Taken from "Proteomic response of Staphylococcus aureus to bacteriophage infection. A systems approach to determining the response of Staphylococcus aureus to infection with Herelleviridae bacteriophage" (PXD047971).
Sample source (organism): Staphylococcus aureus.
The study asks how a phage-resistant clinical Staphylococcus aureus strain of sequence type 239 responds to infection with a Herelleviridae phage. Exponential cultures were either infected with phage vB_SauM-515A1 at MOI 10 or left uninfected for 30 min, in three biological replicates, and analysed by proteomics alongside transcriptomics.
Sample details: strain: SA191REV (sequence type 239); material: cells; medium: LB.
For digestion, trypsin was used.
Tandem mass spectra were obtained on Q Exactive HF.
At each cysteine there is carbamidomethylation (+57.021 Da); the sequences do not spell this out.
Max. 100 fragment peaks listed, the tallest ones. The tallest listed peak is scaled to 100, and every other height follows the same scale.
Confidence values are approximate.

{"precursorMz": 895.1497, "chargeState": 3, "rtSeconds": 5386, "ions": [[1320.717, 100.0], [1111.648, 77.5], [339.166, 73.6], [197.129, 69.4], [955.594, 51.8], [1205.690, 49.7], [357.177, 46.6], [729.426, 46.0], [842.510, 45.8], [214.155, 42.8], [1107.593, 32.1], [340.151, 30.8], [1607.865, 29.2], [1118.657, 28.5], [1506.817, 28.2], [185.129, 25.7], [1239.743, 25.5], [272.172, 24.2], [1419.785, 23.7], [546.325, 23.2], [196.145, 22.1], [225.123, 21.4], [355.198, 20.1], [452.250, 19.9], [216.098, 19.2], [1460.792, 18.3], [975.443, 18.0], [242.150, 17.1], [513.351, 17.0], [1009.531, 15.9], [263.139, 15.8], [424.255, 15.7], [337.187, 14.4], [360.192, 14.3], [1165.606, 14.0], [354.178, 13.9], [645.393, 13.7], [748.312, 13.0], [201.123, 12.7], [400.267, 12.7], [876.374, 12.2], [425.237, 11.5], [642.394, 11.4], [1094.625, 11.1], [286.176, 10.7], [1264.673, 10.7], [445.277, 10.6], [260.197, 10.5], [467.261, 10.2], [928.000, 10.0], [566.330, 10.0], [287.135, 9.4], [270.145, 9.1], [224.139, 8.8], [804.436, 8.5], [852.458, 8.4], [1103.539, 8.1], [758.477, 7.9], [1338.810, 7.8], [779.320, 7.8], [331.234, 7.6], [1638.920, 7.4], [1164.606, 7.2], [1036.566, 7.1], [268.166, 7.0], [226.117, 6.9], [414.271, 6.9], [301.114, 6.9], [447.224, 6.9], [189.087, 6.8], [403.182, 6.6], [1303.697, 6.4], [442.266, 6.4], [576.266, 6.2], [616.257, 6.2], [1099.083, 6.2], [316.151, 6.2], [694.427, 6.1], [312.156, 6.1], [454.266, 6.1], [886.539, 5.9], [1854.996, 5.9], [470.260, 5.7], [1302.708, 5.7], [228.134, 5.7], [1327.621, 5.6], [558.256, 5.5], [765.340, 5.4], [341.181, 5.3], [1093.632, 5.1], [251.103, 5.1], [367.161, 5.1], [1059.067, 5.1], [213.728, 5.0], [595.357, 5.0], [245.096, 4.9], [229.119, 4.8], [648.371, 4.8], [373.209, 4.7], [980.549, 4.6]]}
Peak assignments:
* 260.20 = y2 +LK
* 331.23 = y3 +A
* 445.28 = y4 +N
* 546.33 = y5 +T
* 645.39 = y6 +V
* 758.48 = y7 +I
* 886.54 = y8 +Q
* 1111.65 = y10 +PQ
* 1239.74 = y11 +K
* 1338.81 = y12 +V
* 1638.92 = y15 +GDQ
* 1855.00 = y17 +SE
* 928.00 = y17(2+)
* 1009.53 = y18(2+) +Y
* 1059.07 = y19(2+) +V
* 1107.59 = y20(2+) +P
* 852.46 = y23(3+) +IDI
* 242.15 = b2 +QI
* 357.18 = b3 +D
* 470.26 = b4 +I
* 1093.63 = y10-H2O
* 1094.63 = y10-NH3
* 1099.08 = y20-NH3(2+)
* 224.14 = b2-H2O
* 225.12 = b2-NH3
* 339.17 = b3-H2O
* 340.15 = b3-NH3
* 452.25 = b4-H2O
* 648.37 = b6-H2O
* 1327.62 = b12-H2O
* 214.16 = a2
* 442.27 = a4
* 287.14 = internal TNA
* 301.11 = internal GDQ
* 354.18 = internal PQQ
* 360.19 = internal PVY
* 425.24 = internal DIPV
* 447.22 = internal PVYS
* 467.26 = internal PQQI
* 566.33 = internal PQQIV
* 576.27 = internal PVYSE
Match: QIDIPVYSEGDQVKPQQIVTNALK
Estimated confidence: 99%
Modified residues: none
Elemental formula: C119H195N31O39
Monoisotopic mass: 2682.4228 Da
Neutral mass: 2682.427 Da
Order not shown by the fragments: S8-E9, G10-Q12, P15-Q16, L23-K24